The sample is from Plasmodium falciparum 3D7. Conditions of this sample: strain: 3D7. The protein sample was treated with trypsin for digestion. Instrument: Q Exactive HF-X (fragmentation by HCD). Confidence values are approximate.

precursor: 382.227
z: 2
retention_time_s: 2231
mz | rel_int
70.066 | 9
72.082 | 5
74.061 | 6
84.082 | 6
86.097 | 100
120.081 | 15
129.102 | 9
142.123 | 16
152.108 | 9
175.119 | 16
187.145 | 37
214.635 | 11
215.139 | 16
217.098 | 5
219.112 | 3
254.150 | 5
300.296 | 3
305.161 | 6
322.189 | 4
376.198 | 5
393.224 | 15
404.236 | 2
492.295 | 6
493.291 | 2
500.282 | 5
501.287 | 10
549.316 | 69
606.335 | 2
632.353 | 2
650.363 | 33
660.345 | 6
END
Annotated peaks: 175.119 is y1+, 322.189 is y2+, 393.224 is y3+, 492.295 is y4+, 549.316 is y5+, 650.363 is y6+, 215.139 is b2+, 305.161 is y2-NH3+, 376.198 is y3-NH3+, 632.353 is y6-H2O+, 254.150 is b3-H2O+, 187.145 is a2+, 219.112 is int. AF, 72.082 is immonium V, 74.061 is immonium T, 86.097 is immonium L/I, 120.081 is immonium F
ID: LTGVAFR, confident
Modified residues: none
Elemental formula: C35H58N10O9
Calculated mass: 762.4388 Da
Share of listed intensity explained: 78%
Protein: Glyceraldehyde-3-phosphate dehydrogenase (PF3D7_1462800, Q8IKK7)
Residues: 231-237